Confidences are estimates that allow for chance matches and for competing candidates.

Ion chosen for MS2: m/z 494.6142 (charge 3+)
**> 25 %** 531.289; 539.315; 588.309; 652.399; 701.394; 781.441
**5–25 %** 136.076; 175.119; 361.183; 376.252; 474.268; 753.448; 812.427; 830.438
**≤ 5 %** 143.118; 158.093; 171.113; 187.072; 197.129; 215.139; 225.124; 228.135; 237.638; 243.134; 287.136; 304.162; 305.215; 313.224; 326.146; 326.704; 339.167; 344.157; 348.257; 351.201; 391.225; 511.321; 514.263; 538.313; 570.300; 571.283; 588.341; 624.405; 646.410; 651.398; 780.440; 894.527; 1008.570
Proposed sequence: (+304.21)-AYLELGGLGER, probability 0.50 / (+304.21)-AYIELGGLGER, probability 0.50
Identified fragments, assuming the first: 136.08 Y immonium, 143.12 internal-LG-CO, 158.09 y1-NH3+, 171.11 internal-LG, 175.12 y1+, 187.07 internal-GE, 215.14 internal-LE-CO, 225.12 internal-LE-H2O, 228.14 internal-LGG, 237.64 y4++, 243.13 internal-LE, 287.14 y2-NH3+, 304.16 y2+, 305.22 whole tag, 344.16 y3-NH3+, 348.26 a1+, 351.20 y7++, 361.18 y3+, 376.25 b1+, 474.27 y4+, 511.32 a2+, 514.26 y5-NH3+, 531.29 y5+, 539.32 b2+, 570.30 y6-H2O+, 571.28 y6-NH3+, 588.31 y6+, 624.41 a3+, 652.40 b3+, 701.39 y7+, 753.45 a4+, 781.44 b4+, 812.43 y8-H2O+, 830.44 y8+, 894.53 b5+, 1008.57 b7+

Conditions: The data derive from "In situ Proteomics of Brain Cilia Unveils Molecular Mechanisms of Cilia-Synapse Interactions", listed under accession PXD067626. Origin (species): Mus musculus. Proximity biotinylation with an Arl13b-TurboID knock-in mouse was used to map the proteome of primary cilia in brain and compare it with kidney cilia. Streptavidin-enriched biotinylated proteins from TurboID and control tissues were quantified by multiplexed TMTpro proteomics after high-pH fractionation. Sample details: extract: streptavidin-enriched biotinylated proteins; fraction: fraction 5. The enzyme used for digestion was trypsin. The experiment used HCD for fragmentation.